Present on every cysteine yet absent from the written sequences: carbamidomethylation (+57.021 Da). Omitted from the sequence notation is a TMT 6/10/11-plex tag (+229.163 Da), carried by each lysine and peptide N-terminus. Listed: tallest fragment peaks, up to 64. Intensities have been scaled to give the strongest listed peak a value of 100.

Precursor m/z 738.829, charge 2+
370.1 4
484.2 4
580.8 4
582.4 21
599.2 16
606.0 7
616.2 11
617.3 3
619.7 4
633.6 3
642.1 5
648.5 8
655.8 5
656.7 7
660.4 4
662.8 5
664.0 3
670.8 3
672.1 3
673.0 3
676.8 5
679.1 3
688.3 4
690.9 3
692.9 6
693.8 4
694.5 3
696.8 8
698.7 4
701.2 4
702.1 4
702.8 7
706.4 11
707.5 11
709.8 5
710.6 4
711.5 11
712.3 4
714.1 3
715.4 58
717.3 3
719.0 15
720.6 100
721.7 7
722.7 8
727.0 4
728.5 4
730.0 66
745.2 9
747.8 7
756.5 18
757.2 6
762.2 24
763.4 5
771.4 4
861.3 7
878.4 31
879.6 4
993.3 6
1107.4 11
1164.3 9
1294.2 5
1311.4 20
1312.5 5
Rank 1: DGDVVYDNGFM[Oxidation]
Probability: 0.99
Not ruled out: none found
Modifications: oxidation on M11 | Formula: C61[13C]4H94N13[15N]O23S | Monoisotopic mass: 1475.6442 Da | Protein: Chitin synthase export chaperone (CHS7, P38843) | Protein positions: 306-316 | Observed mass: 1475.643 Da | Residues whose order the peaks leave open: D1-V4
Assignments: y(3) = 370.1, y(4) = 484.2, y(5) = 599.2, y(6) = 762.2, y(7) = 861.3, b(4) = 616.2, b(5) = 715.4, b(6) = 878.4, b(7) = 993.3, b(8) = 1107.4, b(9) = 1164.3, b(10) = 1311.4, y(6)-NH3 = 745.2, parent-H2O(2+) = 730.0, b(4)+i = 617.3, y(6)+i = 763.4, b(10)+i = 1312.5

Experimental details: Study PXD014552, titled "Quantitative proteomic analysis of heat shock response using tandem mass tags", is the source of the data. Taxonomy: Saccharomyces cerevisiae. The sample: run type: fraction series; method: TMT 2-plex, multinotch SPS-MS3, Orbitrap Fusion; fraction: fraction 9. Fragment tolerance: 0.5 m/z.